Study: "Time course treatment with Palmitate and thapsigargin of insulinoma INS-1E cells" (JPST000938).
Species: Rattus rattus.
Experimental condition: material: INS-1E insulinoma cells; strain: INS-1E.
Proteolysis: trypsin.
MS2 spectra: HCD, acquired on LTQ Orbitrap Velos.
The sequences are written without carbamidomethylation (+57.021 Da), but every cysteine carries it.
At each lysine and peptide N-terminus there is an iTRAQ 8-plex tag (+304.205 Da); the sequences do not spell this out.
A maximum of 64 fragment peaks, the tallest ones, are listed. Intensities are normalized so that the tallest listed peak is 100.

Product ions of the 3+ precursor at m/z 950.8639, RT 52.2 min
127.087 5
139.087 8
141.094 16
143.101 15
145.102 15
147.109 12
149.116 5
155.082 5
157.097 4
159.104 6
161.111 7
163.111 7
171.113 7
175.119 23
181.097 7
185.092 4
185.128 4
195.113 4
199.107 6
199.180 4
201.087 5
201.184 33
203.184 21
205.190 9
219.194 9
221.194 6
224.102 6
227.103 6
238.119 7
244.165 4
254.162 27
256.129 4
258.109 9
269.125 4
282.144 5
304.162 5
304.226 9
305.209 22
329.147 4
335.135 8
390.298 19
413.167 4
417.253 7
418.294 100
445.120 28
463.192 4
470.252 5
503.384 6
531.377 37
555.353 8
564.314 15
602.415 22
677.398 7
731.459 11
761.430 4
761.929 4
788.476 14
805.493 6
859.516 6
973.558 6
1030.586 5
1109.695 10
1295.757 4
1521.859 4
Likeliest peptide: IIAEGANGPTTPEADKIFLER
Posterior probability: 0.99
Modified residues: only the fixed ones | Chemical formula: C113[13C]14H208N32[15N]2O39 | Calculated mass: 2849.5748 Da | Precursor error: -1.7 ppm | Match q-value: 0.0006 | From protein: Glutamate dehydrogenase 1, mitochondrial (Glud1, P10860)
Peak labels:
418.294,b1
531.377,b2
175.119,y1
305.209,intact tag
602.415,b3
390.298,a1
564.314,y4
788.476,b5
731.459,b4
1109.695,y6
258.109,int. AEG
555.353,y6 2+
677.398,y5
181.097,int. PT-H2O
238.119,int. GPT-H2O
171.113,int. PT-CO
859.516,b6
503.384,a2
199.107,int. PT
227.103,int. PE
973.558,b7
127.087,int. GP-CO
1030.586,b8
155.082,int. GP
304.162,y2
201.087,int. AE
761.929,y10 2+ iso1
1521.859,y10
1295.757,y8
413.167,int. PEAD
269.125,int. NGP
329.147,int. AEGA
185.128,int. IA
256.129,int. GPT
761.430,y10 2+